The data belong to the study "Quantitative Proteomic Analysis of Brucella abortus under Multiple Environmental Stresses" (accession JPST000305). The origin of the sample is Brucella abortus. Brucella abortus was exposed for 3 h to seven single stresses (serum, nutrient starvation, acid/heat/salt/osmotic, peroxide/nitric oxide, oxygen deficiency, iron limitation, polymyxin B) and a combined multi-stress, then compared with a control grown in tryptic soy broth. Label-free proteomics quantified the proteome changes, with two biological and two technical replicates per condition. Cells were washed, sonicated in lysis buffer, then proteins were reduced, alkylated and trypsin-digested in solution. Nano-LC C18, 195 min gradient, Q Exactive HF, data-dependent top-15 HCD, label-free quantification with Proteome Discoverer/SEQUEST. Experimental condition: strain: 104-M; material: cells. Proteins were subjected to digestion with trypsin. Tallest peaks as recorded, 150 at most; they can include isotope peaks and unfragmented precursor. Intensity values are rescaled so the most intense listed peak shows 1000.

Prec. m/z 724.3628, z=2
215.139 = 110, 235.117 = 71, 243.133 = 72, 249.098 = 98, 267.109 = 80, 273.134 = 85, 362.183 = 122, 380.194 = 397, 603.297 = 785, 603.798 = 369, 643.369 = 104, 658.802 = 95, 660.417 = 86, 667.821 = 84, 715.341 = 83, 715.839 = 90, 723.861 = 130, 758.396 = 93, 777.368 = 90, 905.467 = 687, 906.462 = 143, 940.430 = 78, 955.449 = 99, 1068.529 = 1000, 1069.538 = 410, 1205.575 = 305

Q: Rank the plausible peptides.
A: IEHYFDRPWGK (99%)

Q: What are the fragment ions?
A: y5 (643.369), y6 +D (758.396), y7 +F (905.467), y8 +Y (1068.529), y9^2+ +H (603.297), y10^2+ +E (667.821), b2 +IE (243.133), b3 +H (380.194), b3-H2O (362.183), a2 (215.139), int. EH-H2O (249.098), int. EH (267.109), y9^2+ isotope (603.798), y7 isotope (906.462), y8 isotope (1069.538)

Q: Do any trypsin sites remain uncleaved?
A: No site was missed.

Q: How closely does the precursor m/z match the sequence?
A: The theoretical value, m/z 724.3595, yields a relative error of +4.6 ppm.

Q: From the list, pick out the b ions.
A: b2 and b3.